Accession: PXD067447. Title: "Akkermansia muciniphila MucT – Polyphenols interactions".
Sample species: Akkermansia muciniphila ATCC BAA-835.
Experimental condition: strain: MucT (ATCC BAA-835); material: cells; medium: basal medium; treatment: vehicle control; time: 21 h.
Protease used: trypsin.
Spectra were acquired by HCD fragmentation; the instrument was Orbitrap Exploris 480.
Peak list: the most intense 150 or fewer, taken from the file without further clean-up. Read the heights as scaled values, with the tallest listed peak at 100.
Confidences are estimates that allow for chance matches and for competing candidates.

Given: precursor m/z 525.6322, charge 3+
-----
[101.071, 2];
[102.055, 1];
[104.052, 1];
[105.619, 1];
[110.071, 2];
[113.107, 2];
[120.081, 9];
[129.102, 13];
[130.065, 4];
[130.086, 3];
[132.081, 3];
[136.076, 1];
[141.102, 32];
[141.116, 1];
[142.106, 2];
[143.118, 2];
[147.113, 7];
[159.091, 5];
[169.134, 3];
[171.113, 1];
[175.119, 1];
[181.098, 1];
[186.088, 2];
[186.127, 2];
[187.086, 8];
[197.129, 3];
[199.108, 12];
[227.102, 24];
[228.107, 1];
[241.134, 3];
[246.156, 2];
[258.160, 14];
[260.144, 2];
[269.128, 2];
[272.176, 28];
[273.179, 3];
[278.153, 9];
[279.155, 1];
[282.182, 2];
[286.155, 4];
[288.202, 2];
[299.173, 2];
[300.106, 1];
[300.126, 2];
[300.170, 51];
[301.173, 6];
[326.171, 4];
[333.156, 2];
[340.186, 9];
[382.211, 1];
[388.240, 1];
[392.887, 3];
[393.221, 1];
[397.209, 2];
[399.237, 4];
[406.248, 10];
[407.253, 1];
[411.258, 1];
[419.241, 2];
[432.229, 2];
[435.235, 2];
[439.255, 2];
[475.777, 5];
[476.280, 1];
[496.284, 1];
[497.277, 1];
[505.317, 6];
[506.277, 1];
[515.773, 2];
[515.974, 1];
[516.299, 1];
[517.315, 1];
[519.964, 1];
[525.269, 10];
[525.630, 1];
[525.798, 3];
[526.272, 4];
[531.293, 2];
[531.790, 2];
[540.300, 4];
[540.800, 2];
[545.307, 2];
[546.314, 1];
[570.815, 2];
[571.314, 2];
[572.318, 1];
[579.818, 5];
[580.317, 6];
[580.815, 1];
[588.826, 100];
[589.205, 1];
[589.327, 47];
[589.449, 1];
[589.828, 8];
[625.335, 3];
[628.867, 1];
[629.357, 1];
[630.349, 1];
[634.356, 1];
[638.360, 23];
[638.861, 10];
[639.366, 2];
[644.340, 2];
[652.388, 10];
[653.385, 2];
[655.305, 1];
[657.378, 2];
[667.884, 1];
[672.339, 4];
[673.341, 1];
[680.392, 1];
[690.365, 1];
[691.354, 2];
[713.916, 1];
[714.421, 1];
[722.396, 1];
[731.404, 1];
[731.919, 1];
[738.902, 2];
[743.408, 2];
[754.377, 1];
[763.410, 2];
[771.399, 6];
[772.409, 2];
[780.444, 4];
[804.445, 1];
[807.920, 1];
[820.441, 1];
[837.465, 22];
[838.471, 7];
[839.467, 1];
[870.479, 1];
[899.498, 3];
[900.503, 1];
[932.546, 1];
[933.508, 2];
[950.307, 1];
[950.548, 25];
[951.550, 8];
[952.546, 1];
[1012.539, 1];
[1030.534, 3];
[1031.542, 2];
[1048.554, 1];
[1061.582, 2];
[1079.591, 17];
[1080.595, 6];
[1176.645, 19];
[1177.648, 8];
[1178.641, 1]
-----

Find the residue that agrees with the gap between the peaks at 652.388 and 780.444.
With a residue mass of 128.059, glutamine (Q) matches the gap of 128.056.

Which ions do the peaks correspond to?
147.11 y1 +K, 278.15 y2 +M, 406.25 y3 +K, 505.32 y4 +V, 652.39 y5 +F, 780.44 y6 +Q, 837.47 y7 +G, 419.24 y7²⁺, 950.55 y8 +L, 475.78 y8²⁺, 1079.59 y9 +E, 540.30 y9²⁺, 1176.65 y10 +P, 588.83 y10²⁺, 392.89 y10³⁺, 638.36 y11²⁺ +V, 731.40 y12²⁺ +W, 300.17 b2 +IW, 399.24 b3 +V, 625.34 b5 +PE, 129.10 y1-H2O, 130.09 y1-NH3, 260.14 y2-H2O, 388.24 y3-H2O, 763.41 y6-NH3, 382.21 y6-NH3²⁺, 820.44 y7-NH3, 1061.58 y9-H2O, 531.29 y9-H2O²⁺, 579.82 y10-H2O²⁺, 580.32 y10-NH3²⁺, 629.36 y11-H2O²⁺, 722.40 y12-H2O²⁺, 272.18 a2, 525.63 prec³⁺, 143.12 internal LG-CO, 169.13 internal VP-CO, 171.11 internal LG, 186.09 internal GQ, 197.13 internal VP, 199.11 internal PE-CO, 227.10 internal PE, 258.16 internal WV-CO, 286.16 internal WV, 299.17 internal LGQ, 326.17 internal VPE, 333.16 internal GQF, 340.19 internal PEL, 397.21 internal PELG, 439.26 internal VPEL, 506.28 internal FVKM, 525.27 internal PELGQ, 672.34 internal PELGQF, 101.07 immonium Q, 102.06 immonium E, 104.05 immonium M, 120.08 immonium F, 159.09 immonium W, 228.11 internal PE isotope, 273.18 a2 isotope, 279.16 y2 isotope, 301.17 b2 isotope, 393.22 y10³⁺ isotope, 407.25 y3 isotope, 476.28 y8²⁺ isotope, 526.27 internal PELGQ isotope, 531.79 y9-H2O²⁺ isotope, 540.80 y9²⁺ isotope, 580.82 y10-NH3²⁺ isotope, 589.33 y10²⁺ isotope, 589.83 y10²⁺ 2nd isotope, 638.86 y11²⁺ isotope, 639.37 y11²⁺ 2nd isotope, 653.39 y5 isotope, 673.34 internal PELGQF isotope, 838.47 y7 isotope, 839.47 y7 2nd isotope, 951.55 y8 isotope, 952.55 y8 2nd isotope, 1080.60 y9 isotope, 1177.65 y10 isotope

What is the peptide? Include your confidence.
1. IWVPELGQFVKMK (0.99)